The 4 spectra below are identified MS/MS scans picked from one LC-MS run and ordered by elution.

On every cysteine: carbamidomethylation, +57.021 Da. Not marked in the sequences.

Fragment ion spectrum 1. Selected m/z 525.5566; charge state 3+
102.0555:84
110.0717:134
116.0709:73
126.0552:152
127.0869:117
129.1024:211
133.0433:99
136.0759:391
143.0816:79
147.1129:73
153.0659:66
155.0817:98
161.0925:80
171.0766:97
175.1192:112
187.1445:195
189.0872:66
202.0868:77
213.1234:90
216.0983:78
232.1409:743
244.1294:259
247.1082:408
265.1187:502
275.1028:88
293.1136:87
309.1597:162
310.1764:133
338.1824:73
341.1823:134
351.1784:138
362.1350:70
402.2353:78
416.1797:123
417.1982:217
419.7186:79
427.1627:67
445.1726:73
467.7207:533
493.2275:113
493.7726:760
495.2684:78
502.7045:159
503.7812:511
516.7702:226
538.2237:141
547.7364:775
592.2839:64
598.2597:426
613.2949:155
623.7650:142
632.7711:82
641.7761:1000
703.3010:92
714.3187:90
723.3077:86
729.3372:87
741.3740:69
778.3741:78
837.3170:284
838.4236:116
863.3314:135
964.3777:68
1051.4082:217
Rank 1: EYSTCTSEGRGDGR
Chance of being right: 0.99
Modifications: only the fixed ones | Bonds covered: 9 of 13
Identified fragments: 641.7761 -> y(12) 2+, 547.7364 -> y(10) 2+, 232.1409 -> y(2), 467.7207 -> y(9) 2+, 265.1187 -> a(2), 598.2597 -> y(11) 2+, 136.0759 -> Y immonium, 417.1982 -> y(8) 2+, 309.1597 -> y(6) 2+, 175.1192 -> y(1), 133.0433 -> C(cam) immonium, 171.0766 -> internal-ST-H2O, 275.1028 -> b(2)-H2O, 293.1136 -> b(2), 723.3077 -> y(13) 2+, 102.0555 -> a(1), 632.7711 -> y(12)-H2O 2+, 161.0925 -> internal-ST-CO, 362.1350 -> b(3)-H2O, 189.0872 -> internal-ST

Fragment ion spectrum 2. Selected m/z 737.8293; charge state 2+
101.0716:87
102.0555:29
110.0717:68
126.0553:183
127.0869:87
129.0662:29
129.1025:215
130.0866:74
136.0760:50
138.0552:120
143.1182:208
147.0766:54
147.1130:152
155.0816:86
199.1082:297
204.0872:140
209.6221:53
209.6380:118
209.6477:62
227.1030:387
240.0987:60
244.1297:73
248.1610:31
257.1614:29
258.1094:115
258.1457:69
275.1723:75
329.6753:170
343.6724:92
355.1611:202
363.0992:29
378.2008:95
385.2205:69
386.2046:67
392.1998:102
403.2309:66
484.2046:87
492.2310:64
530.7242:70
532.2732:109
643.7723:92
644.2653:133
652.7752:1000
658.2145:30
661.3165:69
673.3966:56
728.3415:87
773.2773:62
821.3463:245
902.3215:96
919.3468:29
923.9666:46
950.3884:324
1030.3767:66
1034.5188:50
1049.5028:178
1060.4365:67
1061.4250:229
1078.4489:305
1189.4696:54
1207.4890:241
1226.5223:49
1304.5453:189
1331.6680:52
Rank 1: GLPEQECEQ(+0.98)QQK
Chance of being right: 0.99
Modifications: deamidation on Q9 | Bonds covered: 10 of 11
Identified fragments: 652.7752 -> y(10) 2+, 227.1030 -> internal-PE, 950.3884 -> y(7), 1078.4489 -> y(8), 199.1082 -> internal-PE-CO, 821.3463 -> y(6), 1207.4890 -> y(9), 1061.4250 -> y(8)-NH3, 129.1025 -> y(1)-H2O, 143.1182 -> a(2), 355.1611 -> internal-PEQ, 1304.5453 -> y(10), 147.1130 -> y(1), 644.2653 -> y(10)-NH3 2+, 258.1094 -> internal-EQ, 532.2732 -> y(4), 643.7723 -> y(10)-H2O 2+, 484.2046 -> internal-PEQE, 101.0716 -> Q immonium, 275.1723 -> y(2), 130.0866 -> y(1)-NH3, 530.7242 -> y(8)-H2O 2+, 661.3165 -> y(5), 385.2205 -> y(3)-H2O, 258.1457 -> y(2)-NH3, 1060.4365 -> y(8)-H2O, 386.2046 -> y(3)-NH3, 403.2309 -> y(3), 773.2773 -> internal-PEQECE, 240.0987 -> internal-EQ-H2O, 102.0555 -> E immonium, 257.1614 -> y(2)-H2O

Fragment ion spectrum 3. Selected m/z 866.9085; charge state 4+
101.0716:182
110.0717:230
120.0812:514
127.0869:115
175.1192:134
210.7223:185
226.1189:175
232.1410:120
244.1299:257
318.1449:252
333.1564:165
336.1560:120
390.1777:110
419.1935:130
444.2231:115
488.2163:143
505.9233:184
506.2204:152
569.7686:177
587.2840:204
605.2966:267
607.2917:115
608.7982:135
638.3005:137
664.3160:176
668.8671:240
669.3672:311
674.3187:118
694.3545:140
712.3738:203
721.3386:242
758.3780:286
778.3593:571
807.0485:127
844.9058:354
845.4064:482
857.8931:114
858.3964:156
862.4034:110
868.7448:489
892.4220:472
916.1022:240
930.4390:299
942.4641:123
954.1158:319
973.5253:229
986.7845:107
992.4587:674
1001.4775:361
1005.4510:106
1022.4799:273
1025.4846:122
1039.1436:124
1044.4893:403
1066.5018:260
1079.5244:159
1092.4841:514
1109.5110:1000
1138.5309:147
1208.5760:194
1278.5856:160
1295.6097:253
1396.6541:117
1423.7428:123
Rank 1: FGQGVDNAAGQAGNEAGRFGQGVHHAAGQAGNEAGR at M+1
Chance of being right: 0.85
Modifications: none | Bonds covered: 15 of 35
Identified fragments: 992.4587 -> y(31) 3+, 120.0812 -> F immonium, 868.7448 -> y(27) 3+, 892.4220 -> y(28) 3+, 1044.4893 -> y(33) 3+, 1001.4775 -> y(11), 954.1158 -> y(30) 3+, 930.4390 -> y(10), 916.1022 -> y(29) 3+, 110.0717 -> H immonium, 101.0716 -> Q immonium, 569.7686 -> y(12) 2+, 333.1564 -> b(3), 1138.5309 -> y(12), 638.3005 -> y(13) 2+, 175.1192 -> y(1), 807.0485 -> y(25) 3+, 1025.4846 -> y(32) 3+, 232.1410 -> y(2), 674.3187 -> y(7), 862.4034 -> precursor-NH3 4+, 390.1777 -> b(4)

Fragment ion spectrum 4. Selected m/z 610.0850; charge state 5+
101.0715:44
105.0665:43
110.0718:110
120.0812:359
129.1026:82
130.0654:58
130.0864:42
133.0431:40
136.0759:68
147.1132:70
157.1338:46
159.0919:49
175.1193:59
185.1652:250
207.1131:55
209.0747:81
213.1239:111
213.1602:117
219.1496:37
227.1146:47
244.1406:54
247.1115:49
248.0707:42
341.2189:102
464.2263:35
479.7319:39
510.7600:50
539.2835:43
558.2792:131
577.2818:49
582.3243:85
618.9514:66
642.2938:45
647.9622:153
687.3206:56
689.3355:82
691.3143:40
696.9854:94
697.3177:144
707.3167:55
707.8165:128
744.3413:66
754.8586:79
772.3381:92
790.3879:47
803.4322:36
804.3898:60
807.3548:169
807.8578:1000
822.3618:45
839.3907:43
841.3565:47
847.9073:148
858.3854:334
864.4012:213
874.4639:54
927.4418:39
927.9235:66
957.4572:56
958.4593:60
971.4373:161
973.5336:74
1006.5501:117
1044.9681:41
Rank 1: SRWQEGNVFSCSVMHEALHNHYTQK at M+1
Chance of being right: 0.90
Modifications: only the fixed ones | Bonds covered: 16 of 24
Identified fragments: 120.0812 -> F immonium, 858.3854 -> b(7), 971.4373 -> y(16) 2+, 647.9622 -> y(16) 3+, 847.9073 -> y(14) 2+, 697.3177 -> y(17) 3+ M+1, 558.2792 -> b(4), 110.0718 -> H immonium, 696.9854 -> y(17) 3+, 689.3355 -> y(11) 2+, 129.1026 -> y(1)-H2O, 754.8586 -> y(12) 2+, 147.1132 -> y(1), 136.0759 -> Y immonium, 927.9235 -> y(15) 2+, 744.3413 -> b(6), 618.9514 -> y(15) 3+, 958.4593 -> b(8) M+1, 804.3898 -> y(13) 2+, 687.3206 -> b(5), 957.4572 -> b(8), 244.1406 -> b(2), 159.0919 -> W immonium, 841.3565 -> b(7)-NH3, 790.3879 -> y(6), 227.1146 -> b(2)-NH3, 101.0715 -> Q immonium, 839.3907 -> y(14)-NH3 2+, 539.2835 -> y(4), 248.0707 -> internal-SC, 130.0864 -> y(1)-NH3, 1044.9681 -> y(17) 2+, 133.0431 -> C(cam) immonium, 927.4418 -> y(7), 464.2263 -> y(7) 2+

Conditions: The biological source of the sample is Homo sapiens. Sample conditions: material: stimulated saliva; extract: LysC and trypsin digest; method: nano-LC C18 reversed phase, Q Exactive HF, top12 DDA HCD. Digestion: trypsin. Fragmentation type: HCD.